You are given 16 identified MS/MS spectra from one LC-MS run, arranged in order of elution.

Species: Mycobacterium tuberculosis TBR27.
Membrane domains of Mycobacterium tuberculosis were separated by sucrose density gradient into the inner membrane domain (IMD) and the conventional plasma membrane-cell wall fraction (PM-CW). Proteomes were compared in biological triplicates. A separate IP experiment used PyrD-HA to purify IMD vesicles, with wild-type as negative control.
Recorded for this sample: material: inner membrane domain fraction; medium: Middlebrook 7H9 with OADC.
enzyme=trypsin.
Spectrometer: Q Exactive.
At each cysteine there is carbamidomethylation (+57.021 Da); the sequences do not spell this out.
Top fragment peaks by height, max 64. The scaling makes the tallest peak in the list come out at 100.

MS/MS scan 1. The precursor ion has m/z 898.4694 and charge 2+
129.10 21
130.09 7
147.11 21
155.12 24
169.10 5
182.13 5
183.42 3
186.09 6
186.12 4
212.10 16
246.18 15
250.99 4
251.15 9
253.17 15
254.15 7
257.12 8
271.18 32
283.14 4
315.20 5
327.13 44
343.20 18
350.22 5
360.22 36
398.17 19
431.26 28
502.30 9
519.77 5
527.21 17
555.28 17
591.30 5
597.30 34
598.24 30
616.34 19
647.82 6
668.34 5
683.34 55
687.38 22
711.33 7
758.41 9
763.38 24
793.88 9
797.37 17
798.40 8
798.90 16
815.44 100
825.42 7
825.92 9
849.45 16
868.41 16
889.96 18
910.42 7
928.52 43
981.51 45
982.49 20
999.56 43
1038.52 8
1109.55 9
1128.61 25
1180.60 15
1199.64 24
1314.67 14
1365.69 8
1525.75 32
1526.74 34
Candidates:
#1 KAAPNDAEAIGAANAANVK (prob. 99%)
Formula: C75H126N24O27
Error: +1.0 ppm
Cleavages seen: 16 of 18
Source protein: Small ribosomal subunit protein uS17 (rpsQ, P9WH51)
Species: Mycobacterium tuberculosis
Fragment ions: 147.11 is y1 +K, 246.18 is y2 +V, 360.22 is y3 +N, 431.26 is y4 +A, 502.30 is y5 +A, 616.34 is y6 +N, 687.38 is y7 +A, 758.41 is y8 +A, 815.44 is y9 +G, 928.52 is y10 +I, 999.56 is y11 +A, 1128.61 is y12 +E, 1199.64 is y13 +A, 1314.67 is y14 +D, 1525.75 is y16 +PN, 763.38 is y16++, 798.90 is y17++ +A, 271.18 is b3 +KAA, 597.30 is b6 +PND, 668.34 is b7 +A, 797.37 is b8 +E, 868.41 is b9 +A, 981.51 is b10 +I, 1038.52 is b11 +G, 519.77 is b11++, 1109.55 is b12 +A, 555.28 is b12++, 1180.60 is b13 +A, 647.82 is b14++ +N, 1365.69 is b15 +A, 683.34 is b15++, 825.42 is b18++ +ANV, 129.10 is y1-H2O, 130.09 is y1-NH3, 343.20 is y3-NH3, 798.40 is y9-NH3, 825.92 is y18-NH3++, 182.13 is b2-H2O, 253.17 is b3-H2O, 254.15 is b3-NH3, 350.22 is b4-H2O, 889.96 is precursor-NH3++, 169.10 is int(AP), 186.09 is int(AN), 212.10 is int(PN), 257.12 is int(AAN), 283.14 is int(APN), 327.13 is int(PND), 398.17 is int(APND), 527.21 is int(PNDAE), 982.49 is b10 13C, 1526.74 is y16 13C

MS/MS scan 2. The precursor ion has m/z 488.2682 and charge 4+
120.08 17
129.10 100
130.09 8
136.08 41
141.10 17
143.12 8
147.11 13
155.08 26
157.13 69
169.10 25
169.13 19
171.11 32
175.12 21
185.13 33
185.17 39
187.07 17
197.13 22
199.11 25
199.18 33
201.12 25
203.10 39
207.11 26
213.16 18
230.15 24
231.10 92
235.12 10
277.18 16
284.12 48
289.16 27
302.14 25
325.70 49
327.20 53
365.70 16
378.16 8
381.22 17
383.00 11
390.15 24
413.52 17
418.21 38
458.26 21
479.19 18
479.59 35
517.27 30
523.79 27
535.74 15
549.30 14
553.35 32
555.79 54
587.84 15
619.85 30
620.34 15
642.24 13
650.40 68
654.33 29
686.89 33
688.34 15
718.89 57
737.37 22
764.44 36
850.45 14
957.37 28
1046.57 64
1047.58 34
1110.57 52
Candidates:
#1 IATEVPTKPVIM(+15.99)HVEGGR (prob. 99%)
Formula: C85H144N24O26S
Error: +1.7 ppm
Cleavages seen: 8 of 17
Fragment ions: 175.12 is y1 +R, 289.16 is y3 +GG, 418.21 is y4 +E, 517.27 is y5 +V, 654.33 is y6 +H, 1110.57 is y10, 555.79 is y10++, 718.89 is y13++ +PTK, 479.59 is y13+++, 185.13 is b2 +IA, 737.37 is y7-CH4SO, 850.45 is y8-CH4SO, 1046.57 is y10-CH4SO, 523.79 is y10-CH4SO++, 686.89 is y13-CH4SO++, 157.13 is a2, 284.12 is int(ATE-H2O), 302.14 is int(ATE), 327.20 is int(PTK), 1047.58 is y10-CH4SO 13C

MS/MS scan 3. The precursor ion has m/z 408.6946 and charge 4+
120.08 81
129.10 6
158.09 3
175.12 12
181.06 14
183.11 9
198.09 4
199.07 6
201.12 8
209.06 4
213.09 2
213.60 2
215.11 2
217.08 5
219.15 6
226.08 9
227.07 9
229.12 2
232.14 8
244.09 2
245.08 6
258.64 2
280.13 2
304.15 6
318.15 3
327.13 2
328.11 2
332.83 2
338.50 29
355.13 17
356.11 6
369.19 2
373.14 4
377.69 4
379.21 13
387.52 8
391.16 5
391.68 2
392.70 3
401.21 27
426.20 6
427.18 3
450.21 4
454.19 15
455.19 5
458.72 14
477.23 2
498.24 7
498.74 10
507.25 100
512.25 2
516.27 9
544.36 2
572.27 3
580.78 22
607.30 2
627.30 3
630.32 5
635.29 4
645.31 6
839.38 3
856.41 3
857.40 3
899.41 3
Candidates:
#1 QDEVFPDREHFGR (prob. 99%)
Formula: C71H102N22O23
Error: +0.3 ppm
Cleavages seen: 11 of 12
Source protein: Biotin-dependent 3-methylcrotonyl-coenzyme A carboxylase beta1 subunit (accD1, I6YDK7)
Species: Mycobacterium tuberculosis
Fragment ions: 175.12 is y1 +R, 232.14 is y2 +G, 379.21 is y3 +F, 516.27 is y4 +H, 258.64 is y4++, 645.31 is y5 +E, 401.21 is y6++ +R, 458.72 is y7++ +D, 507.25 is y8++ +P, 338.50 is y8+++, 580.78 is y9++ +F, 387.52 is y9+++, 630.32 is y10++ +V, 244.09 is b2 +QD, 373.14 is b3 +E, 158.09 is y1-NH3, 215.11 is y2-NH3, 392.70 is y6-NH3++, 899.41 is y7-NH3, 450.21 is y7-NH3++, 498.24 is y8-H2O++, 498.74 is y8-NH3++, 572.27 is y9-NH3++, 226.08 is b2-H2O, 227.07 is b2-NH3, 355.13 is b3-H2O, 356.11 is b3-NH3, 454.19 is b4-H2O, 201.12 is int(EV-CO), 213.09 is int(PD), 217.08 is int(DE-CO), 229.12 is int(EV), 245.08 is int(DE), 369.19 is int(PDR), 635.29 is int(PDREH), 120.08 is imm. F, 455.19 is b4-H2O 13C

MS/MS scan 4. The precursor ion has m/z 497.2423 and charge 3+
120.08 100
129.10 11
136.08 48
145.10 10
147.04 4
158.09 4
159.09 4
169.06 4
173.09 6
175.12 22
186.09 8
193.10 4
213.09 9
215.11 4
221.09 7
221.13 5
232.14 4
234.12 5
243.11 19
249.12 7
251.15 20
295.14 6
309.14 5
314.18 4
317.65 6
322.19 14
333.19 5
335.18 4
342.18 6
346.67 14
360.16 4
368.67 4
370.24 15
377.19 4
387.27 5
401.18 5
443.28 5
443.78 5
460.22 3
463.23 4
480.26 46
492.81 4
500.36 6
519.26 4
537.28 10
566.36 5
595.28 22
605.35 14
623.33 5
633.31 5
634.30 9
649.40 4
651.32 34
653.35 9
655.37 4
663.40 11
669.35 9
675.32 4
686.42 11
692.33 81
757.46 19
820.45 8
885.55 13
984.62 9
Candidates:
#1 LHATNNFPDFTGR (prob. 99%)
Formula: C66H96N20O20
Error: -4.0 ppm
Cleavages seen: 10 of 12
Source protein: Glutamate synthase [NADPH] small chain (gltD, P9WN19)
Species: Mycobacterium tuberculosis
Fragment ions: 175.12 is y1 +R, 232.14 is y2 +G, 333.19 is y3 +T, 480.26 is y4 +F, 595.28 is y5 +D, 692.33 is y6 +P, 346.67 is y6++, 251.15 is b2 +LH, 322.19 is b3 +A, 537.28 is b5 +TN, 651.32 is b6 +N, 158.09 is y1-NH3, 215.11 is y2-NH3, 463.23 is y4-NH3, 519.26 is b5-H2O, 633.31 is b6-H2O, 634.30 is b6-NH3, 317.65 is b6-NH3++, 623.33 is a6, 145.10 is int(AT-CO), 173.09 is int(AT), 213.09 is int(PD), 221.13 is int(FT-CO), 249.12 is int(FT), 360.16 is int(FPD), 401.18 is int(ATNN), 120.08 is imm. F

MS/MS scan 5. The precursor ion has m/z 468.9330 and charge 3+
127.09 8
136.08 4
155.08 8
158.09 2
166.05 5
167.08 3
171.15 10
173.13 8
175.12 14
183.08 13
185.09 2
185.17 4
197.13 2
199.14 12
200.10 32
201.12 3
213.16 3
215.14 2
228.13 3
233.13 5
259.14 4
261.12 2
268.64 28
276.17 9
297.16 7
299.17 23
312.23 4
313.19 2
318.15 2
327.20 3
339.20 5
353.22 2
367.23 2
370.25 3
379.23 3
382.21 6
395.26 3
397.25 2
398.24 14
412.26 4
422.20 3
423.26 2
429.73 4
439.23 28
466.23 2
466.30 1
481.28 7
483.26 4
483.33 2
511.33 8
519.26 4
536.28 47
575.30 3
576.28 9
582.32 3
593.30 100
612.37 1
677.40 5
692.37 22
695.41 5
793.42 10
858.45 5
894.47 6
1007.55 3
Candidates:
#1 AQVVLTTVGPYTR (prob. 99%)
Formula: C63H105N17O19
Error: -0.1 ppm
Cleavages seen: 11 of 12
Source protein: Trans-acting enoyl reductase (Rv2953, P9WGV5)
Species: Mycobacterium tuberculosis
Fragment ions: 175.12 is y1 +R, 276.17 is y2 +T, 439.23 is y3 +Y, 536.28 is y4 +P, 268.64 is y4++, 593.30 is y5 +G, 297.16 is y5++, 692.37 is y6 +V, 793.42 is y7 +T, 894.47 is y8 +T, 1007.55 is y9 +L, 200.10 is b2 +AQ, 299.17 is b3 +V, 398.24 is b4 +V, 511.33 is b5 +L, 612.37 is b6 +T, 158.09 is y1-NH3, 259.14 is y2-NH3, 422.20 is y3-NH3, 519.26 is y4-NH3, 575.30 is y5-H2O, 576.28 is y5-NH3, 183.08 is b2-NH3, 695.41 is b7-H2O, 370.25 is a4, 483.33 is a5, 127.09 is int(GP-CO), 155.08 is int(GP), 171.15 is int(VV-CO), 173.13 is int(TV-CO), 185.17 is int(VL-CO), 197.13 is int(LT-H2O), 199.14 is int(VV), 201.12 is int(TV), 213.16 is int(VL), 215.14 is int(LT), 228.13 is int(QV), 233.13 is int(PY-CO), 261.12 is int(PY), 312.23 is int(VVL), 318.15 is int(GPY), 327.20 is int(QVV), 136.08 is imm. Y

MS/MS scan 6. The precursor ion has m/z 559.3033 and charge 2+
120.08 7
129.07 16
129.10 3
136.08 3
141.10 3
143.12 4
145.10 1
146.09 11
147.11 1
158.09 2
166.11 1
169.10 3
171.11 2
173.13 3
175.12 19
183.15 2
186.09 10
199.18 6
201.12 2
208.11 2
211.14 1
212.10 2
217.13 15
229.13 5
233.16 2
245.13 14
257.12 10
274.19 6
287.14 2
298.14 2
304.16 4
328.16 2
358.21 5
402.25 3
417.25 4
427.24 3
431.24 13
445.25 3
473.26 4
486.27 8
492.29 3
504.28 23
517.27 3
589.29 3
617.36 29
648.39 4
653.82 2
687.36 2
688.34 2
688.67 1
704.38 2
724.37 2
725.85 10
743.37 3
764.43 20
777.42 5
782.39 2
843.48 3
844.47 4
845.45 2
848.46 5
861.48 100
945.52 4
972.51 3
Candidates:
#1 AGQPFLSIER (prob. 99%)
Formula: C50H80N14O15
Error: -0.6 ppm
Cleavages seen: 8 of 9
Source protein: Uncharacterized protein Rv2913c (Rv2913c, P9WJH9)
Species: Mycobacterium tuberculosis
Fragment ions: 175.12 is y1 +R, 304.16 is y2 +E, 417.25 is y3 +I, 504.28 is y4 +S, 617.36 is y5 +L, 764.43 is y6 +F, 861.48 is y7 +P, 431.24 is y7++, 129.07 is b2 +AG, 257.12 is b3 +Q, 158.09 is y1-NH3, 287.14 is y2-NH3, 486.27 is y4-H2O, 843.48 is y7-H2O, 972.51 is y8-NH3, 229.13 is a3, 173.13 is int(LS-CO), 186.09 is int(GQ), 201.12 is int(LS), 217.13 is int(PF-CO), 245.13 is int(PF), 358.21 is int(PFL), 445.25 is int(PFLS), 120.08 is imm. F

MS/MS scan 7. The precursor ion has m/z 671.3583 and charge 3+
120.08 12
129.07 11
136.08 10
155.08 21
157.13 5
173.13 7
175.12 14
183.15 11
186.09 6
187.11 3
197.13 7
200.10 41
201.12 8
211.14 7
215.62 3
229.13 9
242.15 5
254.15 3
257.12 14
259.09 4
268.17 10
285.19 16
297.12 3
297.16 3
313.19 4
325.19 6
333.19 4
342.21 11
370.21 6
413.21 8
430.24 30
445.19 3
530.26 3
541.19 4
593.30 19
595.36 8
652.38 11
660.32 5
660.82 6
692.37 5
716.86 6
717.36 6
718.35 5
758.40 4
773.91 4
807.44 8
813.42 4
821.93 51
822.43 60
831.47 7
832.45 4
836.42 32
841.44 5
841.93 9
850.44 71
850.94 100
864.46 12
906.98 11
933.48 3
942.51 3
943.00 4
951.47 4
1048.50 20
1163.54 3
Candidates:
#1 AGALGPLIRDPDGSVYPSAR (prob. 99%)
Formula: C88H142N26O28
Error: +2.2 ppm
Cleavages seen: 13 of 19
Source protein: N-acetylglucosaminyl-diphospho-decaprenol L-rhamnosyltransferase (wbbL, P9WMY3)
Species: Mycobacterium tuberculosis
Fragment ions: 175.12 is y1 +R, 333.19 is y3 +SA, 430.24 is y4 +P, 215.62 is y4++, 593.30 is y5 +Y, 297.16 is y5++, 692.37 is y6 +V, 836.42 is y8 +GS, 1048.50 is y10 +PD, 660.32 is y12++ +RD, 716.86 is y13++ +I, 821.93 is y15++ +PL, 850.44 is y16++ +G, 906.98 is y17++ +L, 129.07 is b2 +AG, 200.10 is b3 +A, 313.19 is b4 +L, 370.21 is b5 +G, 229.13 is y2-NH3, 413.21 is y4-NH3, 813.42 is y15-NH3++, 841.44 is y16-H2O++, 841.93 is y16-NH3++, 285.19 is a4, 342.21 is a5, 155.08 is int(GP), 183.15 is int(PL-CO), 187.11 is int(SV), 211.14 is int(PL), 242.15 is int(GAL), 268.17 is int(LGP), 595.36 is int(PLIRD), 136.08 is imm. Y, 660.82 is y12++ 13C, 717.36 is y13++ 13C, 822.43 is y15++ 13C, 850.94 is y16++ 13C

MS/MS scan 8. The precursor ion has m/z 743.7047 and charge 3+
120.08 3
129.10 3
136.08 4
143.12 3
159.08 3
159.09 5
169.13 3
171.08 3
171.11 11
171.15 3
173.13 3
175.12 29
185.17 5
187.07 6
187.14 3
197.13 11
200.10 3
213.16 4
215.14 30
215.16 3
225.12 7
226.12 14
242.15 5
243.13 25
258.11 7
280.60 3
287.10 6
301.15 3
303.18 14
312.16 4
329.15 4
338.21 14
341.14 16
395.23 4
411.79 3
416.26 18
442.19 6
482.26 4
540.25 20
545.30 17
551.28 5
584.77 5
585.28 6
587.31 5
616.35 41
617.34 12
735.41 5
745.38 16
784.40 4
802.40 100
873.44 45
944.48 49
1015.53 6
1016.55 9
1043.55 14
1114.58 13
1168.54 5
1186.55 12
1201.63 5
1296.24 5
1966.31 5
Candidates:
#1 ELLGSSPQDTSAVAAGEAELQR (prob. 99%)
Formula: C92H153N27O37
Error: +0.1 ppm
Cleavages seen: 12 of 21
Source protein: Mycoketide-CoA synthase (pks12, I6XD69)
Species: Mycobacterium tuberculosis
Fragment ions: 175.12 is y1 +R, 303.18 is y2 +Q, 416.26 is y3 +L, 545.30 is y4 +E, 616.35 is y5 +A, 745.38 is y6 +E, 802.40 is y7 +G, 873.44 is y8 +A, 944.48 is y9 +A, 1043.55 is y10 +V, 1114.58 is y11 +A, 243.13 is b2 +EL, 1186.55 is b12, 784.40 is y7-H2O, 225.12 is b2-H2O, 338.21 is b3-H2O, 395.23 is b4-H2O, 482.26 is b5-H2O, 1168.54 is b12-H2O, 215.14 is a2, 143.12 is int(LG-CO), 159.08 is int(SA), 171.11 is int(LG), 187.07 is int(GE), 200.10 is int(AAG), 226.12 is int(PQ), 242.15 is int(LQ), 258.11 is int(AGE), 329.15 is int(GSSP), 341.14 is int(PQD), 442.19 is int(PQDT), 617.34 is y5 13C

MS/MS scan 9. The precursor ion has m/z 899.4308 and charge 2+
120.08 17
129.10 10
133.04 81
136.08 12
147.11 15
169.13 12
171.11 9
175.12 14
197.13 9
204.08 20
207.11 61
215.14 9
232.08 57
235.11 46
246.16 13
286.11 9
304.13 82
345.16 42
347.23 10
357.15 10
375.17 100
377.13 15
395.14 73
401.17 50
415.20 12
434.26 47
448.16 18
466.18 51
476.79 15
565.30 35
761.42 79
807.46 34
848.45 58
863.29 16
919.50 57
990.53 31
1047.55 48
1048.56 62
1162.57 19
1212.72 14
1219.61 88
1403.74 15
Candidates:
#1 SFCALGDGAASPVMSSIK (prob. 99%)
Formula: C76H124N20O26S2
Error: +1.9 ppm
Cleavages seen: 14 of 17
Source protein: NADH-quinone oxidoreductase subunit F (nuoF, P9WIV7)
Species: Mycobacterium tuberculosis
Fragment ions: 147.11 is y1 +K, 347.23 is y3 +SI, 434.26 is y4 +S, 565.30 is y5 +M, 761.42 is y7 +PV, 848.45 is y8 +S, 919.50 is y9 +A, 990.53 is y10 +A, 1047.55 is y11 +G, 1162.57 is y12 +D, 1219.61 is y13 +G, 235.11 is b2 +SF, 395.14 is b3 +C, 466.18 is b4 +A, 129.10 is y1-H2O, 377.13 is b3-H2O, 448.16 is b4-H2O, 207.11 is a2, 169.13 is int(PV-CO), 171.11 is int(LG), 197.13 is int(PV), 204.08 is int(CA-CO), 232.08 is int(CA), 345.16 is int(CAL), 415.20 is int(SPVM), 120.08 is imm. F, 133.04 is imm. C(cam), 1048.56 is y11 13C

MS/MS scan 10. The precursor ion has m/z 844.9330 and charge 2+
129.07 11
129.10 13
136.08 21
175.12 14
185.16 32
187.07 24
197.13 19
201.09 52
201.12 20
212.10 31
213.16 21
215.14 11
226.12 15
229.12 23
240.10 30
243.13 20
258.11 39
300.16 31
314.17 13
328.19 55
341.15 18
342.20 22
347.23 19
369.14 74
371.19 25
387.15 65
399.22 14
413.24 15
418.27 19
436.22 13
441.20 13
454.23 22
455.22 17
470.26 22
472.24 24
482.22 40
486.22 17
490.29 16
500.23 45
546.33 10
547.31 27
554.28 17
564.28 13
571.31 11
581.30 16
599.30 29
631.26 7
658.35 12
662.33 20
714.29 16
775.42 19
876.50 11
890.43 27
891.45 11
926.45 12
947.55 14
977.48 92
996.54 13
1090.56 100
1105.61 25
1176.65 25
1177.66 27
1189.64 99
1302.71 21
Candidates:
#1 EGAEIVISDIDEATVK (prob. 99%)
Formula: C72H121N17O29
Error: -0.1 ppm
Cleavages seen: 11 of 15
Source protein: Probable oxidoreductase EphD (ephD, P9WGS3)
Species: Mycobacterium tuberculosis
Fragment ions: 347.23 is y3 +TVK, 418.27 is y4 +A, 547.31 is y5 +E, 662.33 is y6 +D, 775.42 is y7 +I, 977.48 is y9 +SD, 1090.56 is y10 +I, 1189.64 is y11 +V, 1302.71 is y12 +I, 187.07 is b2 +EG, 258.11 is b3 +A, 387.15 is b4 +E, 500.23 is b5 +I, 599.30 is b6 +V, 129.10 is y1-H2O, 240.10 is b3-H2O, 369.14 is b4-H2O, 482.22 is b5-H2O, 581.30 is b6-H2O, 472.24 is a5, 571.31 is a6, 129.07 is int(GA), 201.09 is int(AE), 201.12 is int(IS), 215.14 is int(EI-CO), 229.12 is int(DI), 243.13 is int(EI), 314.17 is int(AEI), 342.20 is int(EIV), 371.19 is int(GAEI), 413.24 is int(AEIV)
Further peaks fit a co-eluting peptide: VLDLAAGTAVSTVELTK [z=2] - 213.16 is b2, 328.19 is b3, 490.29 is y4, 876.50 is y8, 947.55 is y9, 1105.61 is y11, 1176.65 is y12

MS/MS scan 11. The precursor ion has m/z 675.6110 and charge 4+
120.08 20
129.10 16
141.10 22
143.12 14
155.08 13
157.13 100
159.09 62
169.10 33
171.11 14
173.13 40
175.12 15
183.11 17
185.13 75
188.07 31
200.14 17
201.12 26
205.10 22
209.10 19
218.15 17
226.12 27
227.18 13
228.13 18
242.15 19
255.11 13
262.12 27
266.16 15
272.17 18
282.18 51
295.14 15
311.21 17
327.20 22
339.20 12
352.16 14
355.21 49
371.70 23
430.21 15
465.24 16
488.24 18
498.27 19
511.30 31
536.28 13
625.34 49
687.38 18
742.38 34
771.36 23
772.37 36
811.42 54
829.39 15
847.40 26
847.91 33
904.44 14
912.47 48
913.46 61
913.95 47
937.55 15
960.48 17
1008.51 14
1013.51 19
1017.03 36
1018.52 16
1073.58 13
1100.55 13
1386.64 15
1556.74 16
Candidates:
#1 IAGSGPAILLIHGIGDNSTTWNGVHAK (prob. 99%)
Formula: C120H191N35O36
Error: -1.6 ppm
Cleavages seen: 15 of 26
Source protein: Uncharacterized protein Rv2715 (Rv2715, P9WNH3)
Species: Mycobacterium tuberculosis
Fragment ions: 218.15 is y2 +AK, 355.21 is y3 +H, 511.30 is y5 +GV, 625.34 is y6 +N, 811.42 is y7 +W, 912.47 is y8 +T, 1013.51 is y9 +T, 1100.55 is y10 +S, 1386.64 is y13 +GDN, 1556.74 is y15 +GI, 847.40 is y16++ +H, 1017.03 is y19++ +LLI, 1073.58 is y20++ +I, 185.13 is b2 +IA, 242.15 is b3 +G, 129.10 is y1-H2O, 200.14 is y2-H2O, 201.12 is y2-NH3, 1008.51 is y19-NH3++, 465.24 is b6-H2O, 536.28 is b7-H2O, 157.13 is a2, 141.10 is int(PA-CO), 143.12 is int(GI-CO), 155.08 is int(GP), 169.10 is int(PA), 171.11 is int(GI), 209.10 is int(HA), 226.12 is int(GPA), 227.18 is int(IL), 228.13 is int(GIG), 282.18 is int(PAI), 339.20 is int(GPAI), 159.09 is imm. W, 847.91 is y16++ 13C

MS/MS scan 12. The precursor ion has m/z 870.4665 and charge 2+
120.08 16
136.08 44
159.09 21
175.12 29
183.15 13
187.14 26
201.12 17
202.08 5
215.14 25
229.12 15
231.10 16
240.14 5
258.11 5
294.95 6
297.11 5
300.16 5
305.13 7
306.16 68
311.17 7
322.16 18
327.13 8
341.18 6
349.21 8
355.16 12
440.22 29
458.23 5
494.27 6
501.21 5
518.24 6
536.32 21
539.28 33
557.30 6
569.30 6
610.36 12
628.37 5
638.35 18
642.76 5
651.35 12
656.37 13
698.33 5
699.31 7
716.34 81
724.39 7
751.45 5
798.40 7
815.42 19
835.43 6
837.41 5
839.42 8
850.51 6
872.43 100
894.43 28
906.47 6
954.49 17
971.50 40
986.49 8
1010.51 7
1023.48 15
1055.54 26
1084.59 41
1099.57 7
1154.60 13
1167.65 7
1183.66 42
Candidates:
#1 DLAGTVVLVGVPTPDMR (prob. 90%)
Formula: C76H130N20O24S
Error: -5.9 ppm
Cleavages seen: 12 of 16
Fragment ions: 175.12 is y1 +R, 306.16 is y2 +M, 518.24 is y4 +PD, 716.34 is y6 +PT, 815.42 is y7 +V, 872.43 is y8 +G, 971.50 is y9 +V, 1084.59 is y10 +L, 1183.66 is y11 +V, 229.12 is b2 +DL, 300.16 is b3 +A, 458.23 is b5 +GT, 557.30 is b6 +V, 656.37 is b7 +V, 501.21 is y4-NH3, 698.33 is y6-H2O, 440.22 is b5-H2O, 539.28 is b6-H2O, 638.35 is b7-H2O, 850.51 is b9-H2O, 201.12 is a2, 628.37 is a7

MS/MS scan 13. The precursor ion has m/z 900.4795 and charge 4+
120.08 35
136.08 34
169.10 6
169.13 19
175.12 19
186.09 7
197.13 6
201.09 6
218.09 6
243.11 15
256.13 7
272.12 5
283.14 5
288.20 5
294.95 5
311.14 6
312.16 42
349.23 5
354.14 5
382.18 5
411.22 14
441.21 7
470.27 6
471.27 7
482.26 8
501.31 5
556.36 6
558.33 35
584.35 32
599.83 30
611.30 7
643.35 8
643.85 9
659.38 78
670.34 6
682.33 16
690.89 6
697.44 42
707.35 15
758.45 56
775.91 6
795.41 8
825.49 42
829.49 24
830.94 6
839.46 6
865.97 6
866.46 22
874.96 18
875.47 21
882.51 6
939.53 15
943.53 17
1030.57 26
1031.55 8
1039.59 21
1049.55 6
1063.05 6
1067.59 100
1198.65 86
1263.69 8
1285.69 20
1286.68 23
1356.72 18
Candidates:
#1 RLNSLLQGGQPVDVAEAIAYFASPASNAVTGNVIR (prob. 99%)
Formula: C158H256N46O50
Error: -0.4 ppm
Cleavages seen: 22 of 34
Source protein: 3-oxoacyl-[acyl-carrier-protein] reductase [NADH] (fabG4, I6Y778)
Species: Mycobacterium tuberculosis
Fragment ions: 175.12 is y1 +R, 288.20 is y2 +I, 501.31 is y4 +NV, 558.33 is y5 +G, 659.38 is y6 +T, 758.45 is y7 +V, 829.49 is y8 +A, 943.53 is y9 +N, 1030.57 is y10 +S, 1198.65 is y12 +PA, 599.83 is y12++, 1285.69 is y13 +S, 643.35 is y13++, 1356.72 is y14 +A, 471.27 is b4, 584.35 is b5 +L, 697.44 is b6 +L, 349.23 is b6++, 825.49 is b7 +Q, 882.51 is b8 +G, 939.53 is b9 +G, 470.27 is b9++, 1067.59 is b10 +Q, 1263.69 is b12 +PV, 839.46 is b16++, 874.96 is b17++ +A, 670.34 is y14-NH3++, 830.94 is b16-NH3++, 865.97 is b17-H2O++, 866.46 is b17-NH3++, 556.36 is a5, 1039.59 is a10, 169.10 is int(PA), 169.13 is int(PV-CO), 186.09 is int(QG), 197.13 is int(PV), 201.09 is int(AE), 243.11 is int(QGG), 256.13 is int(ASP), 272.12 is int(AEA), 283.14 is int(GQP), 311.14 is int(YF), 312.16 is int(PVD), 382.18 is int(AYF), 411.22 is int(PVDV), 441.21 is int(PASNA), 482.26 is int(PVDVA), 611.30 is int(PVDVAE), 120.08 is imm. F, 136.08 is imm. Y, 643.85 is y13++ 13C, 875.47 is b17++ 13C, 1031.55 is y10 13C, 1286.68 is y13 13C

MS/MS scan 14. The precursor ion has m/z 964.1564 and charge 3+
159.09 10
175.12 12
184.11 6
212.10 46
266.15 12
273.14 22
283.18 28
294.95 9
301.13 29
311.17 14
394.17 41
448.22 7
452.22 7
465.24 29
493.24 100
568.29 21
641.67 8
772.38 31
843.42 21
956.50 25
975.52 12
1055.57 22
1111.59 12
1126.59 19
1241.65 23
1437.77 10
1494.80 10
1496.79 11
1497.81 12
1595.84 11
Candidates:
#1 (-17.03)-QAPNVFSVDGPVTTGPVWVLAGFGAQHR (prob. 90%)
Formula: C133H196N36O37
Error: -3.1 ppm
Cleavages seen: 13 of 27
Source protein: Polyketide synthase Pks13 (pks13, I6X8D2)
Species: Mycobacterium tuberculosis
Fragment ions: 175.12 is y1 +R, 568.29 is y5, 772.38 is y7 +GF, 843.42 is y8 +A, 956.50 is y9 +L, 1055.57 is y10 +V, 1241.65 is y11 +W, 1437.77 is y13 +PV, 1494.80 is y14 +G, 1595.84 is y15 +T, 975.52 is y19++, 394.17 is b4, 493.24 is b5 +V, 465.24 is a5, 184.11 is int(PN-CO), 212.10 is int(PN), 311.17 is int(PNV), 448.22 is int(NVFS), 159.09 is imm. W

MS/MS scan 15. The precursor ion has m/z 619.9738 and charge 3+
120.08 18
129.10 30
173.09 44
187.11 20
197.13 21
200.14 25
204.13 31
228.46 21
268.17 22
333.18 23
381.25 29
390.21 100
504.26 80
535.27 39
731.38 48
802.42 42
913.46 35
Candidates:
#1 ATVGEVGNAEQANINWGK (prob. 90%)
Formula: C79H124N24O28
Error: -1.1 ppm
Cleavages seen: 6 of 17
Source protein: Large ribosomal subunit protein uL2 (rplB, P9WHA5)
Species: Mycobacterium tuberculosis
Fragment ions: 204.13 is y2 +GK, 390.21 is y3 +W, 504.26 is y4 +N, 731.38 is y6 +NI, 802.42 is y7 +A, 173.09 is b2 +AT, 129.10 is y1-H2O, 187.11 is y2-NH3, 913.46 is y8-NH3

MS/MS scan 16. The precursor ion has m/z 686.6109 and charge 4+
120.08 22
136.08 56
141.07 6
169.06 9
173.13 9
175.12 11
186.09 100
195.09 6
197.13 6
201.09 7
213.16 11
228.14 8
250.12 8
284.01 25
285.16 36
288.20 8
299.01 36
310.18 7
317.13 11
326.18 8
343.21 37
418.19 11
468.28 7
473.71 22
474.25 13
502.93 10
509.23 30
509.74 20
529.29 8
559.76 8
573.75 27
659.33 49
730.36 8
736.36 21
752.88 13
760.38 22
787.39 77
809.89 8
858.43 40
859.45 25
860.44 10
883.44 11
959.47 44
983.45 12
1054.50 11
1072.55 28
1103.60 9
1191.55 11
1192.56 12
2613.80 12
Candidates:
#1 ANVPASLVEYVIMGQVLTAGAGQMPAR (prob. 90%)
Formula: C120H199N33O36S2
Error: -1.9 ppm
Cleavages seen: 11 of 26
Source protein: Probable acetyl-CoA acetyltransferase (fadA4, P9WG69)
Species: Mycobacterium tuberculosis
Fragment ions: 175.12 is y1 +R, 343.21 is y3 +PA, 474.25 is y4 +M, 659.33 is y6 +GQ, 730.36 is y7 +A, 787.39 is y8 +G, 858.43 is y9 +A, 959.47 is y10 +T, 1072.55 is y11 +L, 186.09 is b2 +AN, 285.16 is b3 +V, 326.18 is y3-NH3, 169.06 is b2-NH3, 197.13 is int(VP), 213.16 is int(LV), 228.14 is int(QV), 317.13 is int(MGQ), 468.28 is int(PASLV), 136.08 is imm. Y